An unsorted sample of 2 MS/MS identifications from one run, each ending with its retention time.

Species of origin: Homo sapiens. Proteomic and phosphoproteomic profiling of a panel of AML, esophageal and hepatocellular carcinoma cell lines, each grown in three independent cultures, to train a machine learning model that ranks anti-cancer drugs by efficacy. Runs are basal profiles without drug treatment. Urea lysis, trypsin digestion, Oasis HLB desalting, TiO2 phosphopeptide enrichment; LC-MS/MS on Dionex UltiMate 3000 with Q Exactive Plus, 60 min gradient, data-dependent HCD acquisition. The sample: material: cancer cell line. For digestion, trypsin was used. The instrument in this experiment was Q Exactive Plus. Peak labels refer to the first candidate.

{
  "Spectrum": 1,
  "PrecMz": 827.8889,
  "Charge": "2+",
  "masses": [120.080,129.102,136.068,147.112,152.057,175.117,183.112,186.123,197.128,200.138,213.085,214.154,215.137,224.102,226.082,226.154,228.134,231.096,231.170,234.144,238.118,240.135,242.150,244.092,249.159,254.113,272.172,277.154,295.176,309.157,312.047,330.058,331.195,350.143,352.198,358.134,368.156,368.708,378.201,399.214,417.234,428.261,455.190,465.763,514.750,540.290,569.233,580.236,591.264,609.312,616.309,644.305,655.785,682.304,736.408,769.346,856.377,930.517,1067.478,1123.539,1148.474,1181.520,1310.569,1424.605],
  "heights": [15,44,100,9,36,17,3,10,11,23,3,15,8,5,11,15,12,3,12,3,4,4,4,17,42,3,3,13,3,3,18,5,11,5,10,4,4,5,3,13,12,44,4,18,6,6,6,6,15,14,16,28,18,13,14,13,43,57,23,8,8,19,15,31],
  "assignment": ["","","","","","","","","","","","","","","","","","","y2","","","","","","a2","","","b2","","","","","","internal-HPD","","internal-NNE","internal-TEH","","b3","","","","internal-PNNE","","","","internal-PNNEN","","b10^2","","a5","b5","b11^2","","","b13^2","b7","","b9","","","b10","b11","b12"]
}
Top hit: YLTEHPDPNNENIV, probability 0.99
RT: 43.7 min

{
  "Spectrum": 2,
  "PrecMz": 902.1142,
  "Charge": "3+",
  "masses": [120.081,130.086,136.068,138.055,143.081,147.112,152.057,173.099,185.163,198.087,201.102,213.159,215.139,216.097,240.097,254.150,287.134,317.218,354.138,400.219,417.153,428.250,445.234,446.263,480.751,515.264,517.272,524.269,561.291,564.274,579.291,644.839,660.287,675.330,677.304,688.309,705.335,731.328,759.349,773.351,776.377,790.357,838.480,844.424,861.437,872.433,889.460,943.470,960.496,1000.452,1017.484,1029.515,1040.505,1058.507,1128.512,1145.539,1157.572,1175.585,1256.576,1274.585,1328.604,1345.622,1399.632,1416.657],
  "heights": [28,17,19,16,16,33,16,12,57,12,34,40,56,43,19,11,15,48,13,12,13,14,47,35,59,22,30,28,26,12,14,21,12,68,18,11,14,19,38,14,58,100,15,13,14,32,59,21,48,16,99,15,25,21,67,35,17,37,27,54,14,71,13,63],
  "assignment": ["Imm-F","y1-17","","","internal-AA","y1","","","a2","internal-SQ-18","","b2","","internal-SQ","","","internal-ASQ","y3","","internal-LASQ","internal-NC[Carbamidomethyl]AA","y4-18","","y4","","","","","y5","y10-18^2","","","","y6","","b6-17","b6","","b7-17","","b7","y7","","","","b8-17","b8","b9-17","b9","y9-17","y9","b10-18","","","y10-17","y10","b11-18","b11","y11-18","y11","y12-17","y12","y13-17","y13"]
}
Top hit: VLFNC[Carbamidomethyl]AALASQIAAEQNLDNDEGLK, probability 0.99
RT: 63.7 min